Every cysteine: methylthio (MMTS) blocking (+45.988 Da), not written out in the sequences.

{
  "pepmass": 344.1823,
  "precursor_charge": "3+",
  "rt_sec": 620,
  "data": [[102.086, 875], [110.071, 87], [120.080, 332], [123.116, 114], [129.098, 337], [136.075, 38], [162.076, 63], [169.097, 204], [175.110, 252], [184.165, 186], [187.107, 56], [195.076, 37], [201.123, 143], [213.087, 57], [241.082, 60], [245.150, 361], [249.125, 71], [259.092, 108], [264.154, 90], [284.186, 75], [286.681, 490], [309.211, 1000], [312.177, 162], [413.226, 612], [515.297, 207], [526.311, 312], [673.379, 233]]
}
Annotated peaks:
ion	m/z
y2 +HR	312.18
y3 +T	413.23
y4 +I	526.31
y5 +F	673.38
a2	201.12
Imm-H	110.07
Imm-F	120.08
Peptide matches:
1. VEEFITHR - 0.99
Theoretical neutral mass: 1029.5243 Da | Error: +0.7 ppm | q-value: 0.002 | Protein: S-(hydroxymethyl)glutathione dehydrogenase (SFA1, P32771) | Position in protein: 350-357 | Neutral mass: 1029.525 Da

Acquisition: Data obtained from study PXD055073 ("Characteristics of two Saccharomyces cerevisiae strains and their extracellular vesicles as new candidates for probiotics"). This sample is of Saccharomyces cerevisiae origin. Experimental condition: material: extracellular vesicles. Digestion was done with trypsin. Instrument | Q Exactive.